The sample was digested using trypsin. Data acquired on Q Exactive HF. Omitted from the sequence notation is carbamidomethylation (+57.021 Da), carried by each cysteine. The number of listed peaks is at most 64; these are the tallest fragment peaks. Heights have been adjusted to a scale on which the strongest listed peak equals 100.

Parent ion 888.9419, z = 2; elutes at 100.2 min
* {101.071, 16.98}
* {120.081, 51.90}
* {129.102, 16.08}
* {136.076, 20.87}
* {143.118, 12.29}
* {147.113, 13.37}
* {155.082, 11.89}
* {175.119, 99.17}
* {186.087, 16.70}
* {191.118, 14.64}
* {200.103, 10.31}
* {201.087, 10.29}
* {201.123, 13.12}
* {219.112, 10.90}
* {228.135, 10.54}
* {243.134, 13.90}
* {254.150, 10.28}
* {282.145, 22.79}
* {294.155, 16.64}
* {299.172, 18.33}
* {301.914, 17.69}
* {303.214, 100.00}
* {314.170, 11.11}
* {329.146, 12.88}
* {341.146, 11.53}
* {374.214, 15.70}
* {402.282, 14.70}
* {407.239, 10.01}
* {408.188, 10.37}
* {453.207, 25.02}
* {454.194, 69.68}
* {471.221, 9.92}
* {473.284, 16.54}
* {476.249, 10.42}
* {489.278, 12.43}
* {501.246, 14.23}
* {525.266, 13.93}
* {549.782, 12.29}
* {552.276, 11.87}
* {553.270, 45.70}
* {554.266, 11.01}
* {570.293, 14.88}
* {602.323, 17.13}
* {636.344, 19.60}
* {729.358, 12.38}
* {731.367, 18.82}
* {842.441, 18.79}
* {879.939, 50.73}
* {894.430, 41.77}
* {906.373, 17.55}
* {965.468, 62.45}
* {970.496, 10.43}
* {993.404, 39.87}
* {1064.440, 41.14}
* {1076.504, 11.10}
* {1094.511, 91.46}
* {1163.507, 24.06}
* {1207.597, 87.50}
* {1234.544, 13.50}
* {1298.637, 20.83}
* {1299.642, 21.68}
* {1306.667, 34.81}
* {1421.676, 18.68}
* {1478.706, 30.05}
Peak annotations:
374.21	y3 +ANR[Methyl]
473.28	y4 +V
602.32	y5 +E
731.37	y6 +E
894.43	y7 +Y
965.47	y8 +A
1094.51	y9 +E
1207.60	y10 +I
1306.67	y11 +V
1421.68	y12 +D
1478.71	y13 +G
186.09	b2 +QG
299.17	b3 +L
471.22	b5 +GD
570.29	b6 +V
1076.50	y9-H2O
282.15	b3-NH3
453.21	b5-H2O
454.19	b5-NH3
552.28	b6-H2O
101.07	a1
879.94	p-H2O(2+)
201.09	EA internal
228.14	GLG internal
243.13	IE internal
314.17	IEA internal
136.08	imm(Y)
Peptide matches:
- QGLGDVIEAYEEVANR[Methyl] | 20%
- QGLGDVIEAYEE[Methyl]VANR | 15%
- another sequence or form | 65%
Neutral mass: 1775.869 Da